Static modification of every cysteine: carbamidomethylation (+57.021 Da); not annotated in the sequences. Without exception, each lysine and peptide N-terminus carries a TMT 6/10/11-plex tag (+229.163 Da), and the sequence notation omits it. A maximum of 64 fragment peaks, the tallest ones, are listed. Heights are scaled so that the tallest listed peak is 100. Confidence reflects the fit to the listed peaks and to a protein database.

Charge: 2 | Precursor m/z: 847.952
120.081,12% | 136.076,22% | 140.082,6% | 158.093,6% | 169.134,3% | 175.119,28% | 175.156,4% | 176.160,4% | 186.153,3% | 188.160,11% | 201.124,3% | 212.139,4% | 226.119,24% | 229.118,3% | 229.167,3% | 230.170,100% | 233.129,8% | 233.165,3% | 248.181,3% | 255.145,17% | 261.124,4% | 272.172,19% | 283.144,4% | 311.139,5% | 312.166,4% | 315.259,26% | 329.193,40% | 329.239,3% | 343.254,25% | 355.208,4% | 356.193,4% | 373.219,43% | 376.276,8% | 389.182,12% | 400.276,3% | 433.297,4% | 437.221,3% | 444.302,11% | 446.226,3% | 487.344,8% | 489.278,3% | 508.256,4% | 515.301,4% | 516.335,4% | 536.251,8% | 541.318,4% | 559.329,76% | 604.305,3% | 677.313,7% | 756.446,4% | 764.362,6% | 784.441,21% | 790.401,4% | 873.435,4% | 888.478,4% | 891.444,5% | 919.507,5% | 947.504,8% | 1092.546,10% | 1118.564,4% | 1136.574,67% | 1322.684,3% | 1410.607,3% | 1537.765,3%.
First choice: ITDPQYFLDTPR
Match probability: 99%
Could also be: none in contention
Mods: only the fixed ones; Calculated mass: 1693.8878 Da; Explained intensity: 75%; Bond coverage: 8 of 11; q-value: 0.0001; Species: Mus musculus
Peak assignments: 175.12: y1 +R, 272.17: y2 +P, 373.22: y3 +T, 1136.57: y9, 343.25: b1 +I, 444.30: b2 +T, 559.33: b3 +D, 784.44: b5 +PQ, 947.50: b6 +Y, 1322.68: b9 +FLD, 158.09: y1-NH3, 255.15: y2-NH3, 355.21: y3-H2O, 356.19: y3-NH3, 1118.56: y9-H2O, 541.32: b3-H2O, 315.26: a1, 756.45: a5, 919.51: a6, 201.12: internal LD-CO, 226.12: internal PQ, 229.12: internal LD, 283.14: internal YF-CO, 311.14: internal YF, 389.18: internal PQY, 536.25: internal PQYF, 764.36: internal PQYFLD, 120.08: immonium F, 136.08: immonium Y, 230.17: whole tag

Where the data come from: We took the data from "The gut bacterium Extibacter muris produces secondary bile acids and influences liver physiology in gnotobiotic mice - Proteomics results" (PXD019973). Sample from Mus musculus. Recorded for this sample: material: liver. The digest was prepared with trypsin. MS/MS acquired on Q Exactive HF.